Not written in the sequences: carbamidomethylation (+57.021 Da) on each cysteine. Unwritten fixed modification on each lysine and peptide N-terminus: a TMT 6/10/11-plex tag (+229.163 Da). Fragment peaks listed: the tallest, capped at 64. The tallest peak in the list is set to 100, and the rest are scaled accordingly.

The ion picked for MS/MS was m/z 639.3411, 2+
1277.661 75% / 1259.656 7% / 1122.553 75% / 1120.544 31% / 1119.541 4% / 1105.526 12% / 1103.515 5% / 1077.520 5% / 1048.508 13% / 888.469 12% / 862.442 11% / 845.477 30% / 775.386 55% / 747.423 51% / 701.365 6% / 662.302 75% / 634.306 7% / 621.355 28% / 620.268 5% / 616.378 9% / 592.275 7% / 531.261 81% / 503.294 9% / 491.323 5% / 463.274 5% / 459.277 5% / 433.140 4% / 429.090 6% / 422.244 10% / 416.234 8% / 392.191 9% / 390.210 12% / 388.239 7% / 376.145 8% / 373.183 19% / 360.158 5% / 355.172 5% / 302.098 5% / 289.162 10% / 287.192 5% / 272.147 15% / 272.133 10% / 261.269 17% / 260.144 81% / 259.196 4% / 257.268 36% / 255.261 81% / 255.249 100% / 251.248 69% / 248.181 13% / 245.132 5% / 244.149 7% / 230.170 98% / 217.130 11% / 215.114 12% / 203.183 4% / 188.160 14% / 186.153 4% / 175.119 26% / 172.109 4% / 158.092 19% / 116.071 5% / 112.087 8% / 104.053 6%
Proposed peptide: GEDMLITGGR (confidence 0.99)
PTMs: only the fixed ones
Calculated monoisotopic mass: 1276.6648 Da
Error: +2.2 ppm
Share of listed intensity explained: 40%
Backbone bonds with an ion: 8 of 9
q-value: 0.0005
Ions assigned:
m/z 230.17: whole tag
m/z 531.26: b3+
m/z 662.30: b4+
m/z 775.39: b5+
m/z 747.42: y7+
m/z 175.12: y1+
m/z 373.18: y4-NH3+
m/z 158.09: y1-NH3+
m/z 390.21: y4+
m/z 888.47: b6+
m/z 215.11: y2-NH3+
m/z 862.44: y8+
m/z 289.16: y3+
m/z 272.13: y3-NH3+
m/z 616.38: y6+
m/z 503.29: y5+
m/z 416.23: b2+
m/z 112.09: R-NH3 immonium
m/z 388.24: a2+
m/z 634.31: a4+
m/z 104.05: M immonium
m/z 287.19: b1+
m/z 360.16: internal-DML
m/z 259.20: a1+

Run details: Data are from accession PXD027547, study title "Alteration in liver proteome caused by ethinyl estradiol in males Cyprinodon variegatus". The sample comes from Cyprinodon variegatus. The sample: run type: fraction series; material: liver; sex: male; TMT mix: 5 ethinyl estradiol 100 ng/L pools and 5 solvent control (DMSO) pools; time: 7 days exposure. The protease used was trypsin. Note that the instrument was LTQ Orbitrap Elite.